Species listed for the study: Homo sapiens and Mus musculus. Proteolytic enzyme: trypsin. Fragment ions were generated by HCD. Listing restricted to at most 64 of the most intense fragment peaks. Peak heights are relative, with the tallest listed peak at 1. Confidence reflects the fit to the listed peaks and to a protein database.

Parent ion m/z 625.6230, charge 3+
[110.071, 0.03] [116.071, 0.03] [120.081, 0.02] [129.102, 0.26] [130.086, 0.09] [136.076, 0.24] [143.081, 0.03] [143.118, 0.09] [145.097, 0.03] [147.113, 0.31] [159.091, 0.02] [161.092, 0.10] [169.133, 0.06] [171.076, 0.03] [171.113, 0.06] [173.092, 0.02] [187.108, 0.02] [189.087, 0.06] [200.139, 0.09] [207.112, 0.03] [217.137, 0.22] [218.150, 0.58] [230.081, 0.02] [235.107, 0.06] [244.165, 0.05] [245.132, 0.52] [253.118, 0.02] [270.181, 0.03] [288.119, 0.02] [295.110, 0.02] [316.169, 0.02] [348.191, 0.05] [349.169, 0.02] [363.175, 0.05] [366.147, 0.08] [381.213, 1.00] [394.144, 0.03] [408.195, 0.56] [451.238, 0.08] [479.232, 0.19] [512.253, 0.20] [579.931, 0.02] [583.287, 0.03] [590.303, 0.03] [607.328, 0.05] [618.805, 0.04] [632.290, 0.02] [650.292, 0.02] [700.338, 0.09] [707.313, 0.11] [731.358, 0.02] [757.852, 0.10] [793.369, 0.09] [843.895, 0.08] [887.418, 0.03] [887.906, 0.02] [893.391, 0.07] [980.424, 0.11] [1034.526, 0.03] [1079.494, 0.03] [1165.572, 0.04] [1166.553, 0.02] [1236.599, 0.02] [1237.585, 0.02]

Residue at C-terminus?
Residue: lysine (K).

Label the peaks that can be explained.
147.113 is y1 +K, 349.169 is y3 +SD, 632.290 is y6 +GPE, 731.358 is y7 +V, 1034.526 is y9 +FR, 1165.572 is y10 +M, 583.287 is y10^2+, 1236.599 is y11 +A, 618.805 is y11^2+, 700.338 is y12^2+ +Y, 757.852 is y13^2+ +D, 793.369 is y14^2+ +A, 843.895 is y15^2+ +T, 887.418 is y16^2+ +S, 189.087 is b2 +TS, 129.102 is y1-18, 130.086 is y1-17, 171.076 is b2-18, 161.092 is a2, 288.119 is int(TAD), 366.147 is int(YAM), 120.081 is immonium F, 136.076 is immonium Y

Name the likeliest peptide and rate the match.
1. TSTADYAMFRVGPESDK [confident]